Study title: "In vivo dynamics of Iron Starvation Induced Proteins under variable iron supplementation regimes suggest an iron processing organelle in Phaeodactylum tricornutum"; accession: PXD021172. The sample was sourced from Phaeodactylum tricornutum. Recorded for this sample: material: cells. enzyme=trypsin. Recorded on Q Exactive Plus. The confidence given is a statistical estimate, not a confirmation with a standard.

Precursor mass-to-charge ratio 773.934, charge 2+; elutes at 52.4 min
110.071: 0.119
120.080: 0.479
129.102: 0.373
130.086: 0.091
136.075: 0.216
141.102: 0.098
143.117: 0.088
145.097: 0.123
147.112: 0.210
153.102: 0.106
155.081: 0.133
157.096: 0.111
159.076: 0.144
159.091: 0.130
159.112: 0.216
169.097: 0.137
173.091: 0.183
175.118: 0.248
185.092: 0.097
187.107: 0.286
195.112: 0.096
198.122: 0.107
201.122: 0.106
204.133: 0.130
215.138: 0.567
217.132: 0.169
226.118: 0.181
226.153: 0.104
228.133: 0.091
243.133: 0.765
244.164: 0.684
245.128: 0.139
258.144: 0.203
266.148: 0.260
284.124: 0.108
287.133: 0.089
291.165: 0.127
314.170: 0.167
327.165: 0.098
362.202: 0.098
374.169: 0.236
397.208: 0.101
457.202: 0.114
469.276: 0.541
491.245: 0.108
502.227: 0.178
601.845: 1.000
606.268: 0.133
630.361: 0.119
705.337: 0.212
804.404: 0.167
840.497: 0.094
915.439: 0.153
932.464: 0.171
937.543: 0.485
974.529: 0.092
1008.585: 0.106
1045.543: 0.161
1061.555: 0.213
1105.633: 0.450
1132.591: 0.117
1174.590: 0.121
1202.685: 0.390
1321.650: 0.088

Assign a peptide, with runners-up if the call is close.
#1 SVASPPAPPLNVLER | 99%

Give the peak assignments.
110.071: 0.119 [unknown]
120.080: 0.479 [unknown]
129.102: 0.373 [unknown]
130.086: 0.091 [unknown]
136.075: 0.216 [unknown]
141.102: 0.098 [unknown]
143.117: 0.088 [unknown]
145.097: 0.123 [unknown]
147.112: 0.210 [unknown]
153.102: 0.106 [unknown]
155.081: 0.133 [unknown]
157.096: 0.111 [unknown]
159.076: 0.144 [unknown]
159.091: 0.130 [unknown]
159.112: 0.216 [a_2]
169.097: 0.137 [b_2-H2O]
173.091: 0.183 [unknown]
175.118: 0.248 [y_1]
185.092: 0.097 [unknown]
187.107: 0.286 [b_2]
195.112: 0.096 [unknown]
198.122: 0.107 [unknown]
201.122: 0.106 [unknown]
204.133: 0.130 [unknown]
215.138: 0.567 [unknown]
217.132: 0.169 [unknown]
226.118: 0.181 [unknown]
226.153: 0.104 [unknown]
228.133: 0.091 [unknown]
243.133: 0.765 [unknown]
244.164: 0.684 [unknown]
245.128: 0.139 [unknown]
258.144: 0.203 [b_3]
266.148: 0.260 [internal PPA]
284.124: 0.108 [unknown]
287.133: 0.089 [y_2-NH3]
291.165: 0.127 [unknown]
314.170: 0.167 [unknown]
327.165: 0.098 [b_4-H2O]
362.202: 0.098 [unknown]
374.169: 0.236 [unknown]
397.208: 0.101 [unknown]
457.202: 0.114 [unknown]
469.276: 0.541 [y_8++]
491.245: 0.108 [unknown]
502.227: 0.178 [unknown]
601.845: 1.000 [y_11++]
606.268: 0.133 [unknown]
630.361: 0.119 [y_5]
705.337: 0.212 [unknown]
804.404: 0.167 [unknown]
840.497: 0.094 [y_7]
915.439: 0.153 [unknown]
932.464: 0.171 [unknown]
937.543: 0.485 [y_8]
974.529: 0.092 [unknown]
1008.585: 0.106 [y_9]
1045.543: 0.161 [unknown]
1061.555: 0.213 [unknown]
1105.633: 0.450 [y_10]
1132.591: 0.117 [unknown]
1174.590: 0.121 [unknown]
1202.685: 0.390 [y_11]
1321.650: 0.088 [unknown]

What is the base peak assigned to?
At m/z 601.845 the ion is y_11++, which denotes the last 11 residues (PPAPPLNVLER), charge 2+.

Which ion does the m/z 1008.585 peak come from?
The ion y_9 accounts for m/z 1008.585: the last 9 residues (APPLNVLER), charge 1+.

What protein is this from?
Uncharacterized protein (PTTT1_LOCUS26288, A0A8J9T4Q4), residues 55 to 69.

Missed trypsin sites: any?
There are none.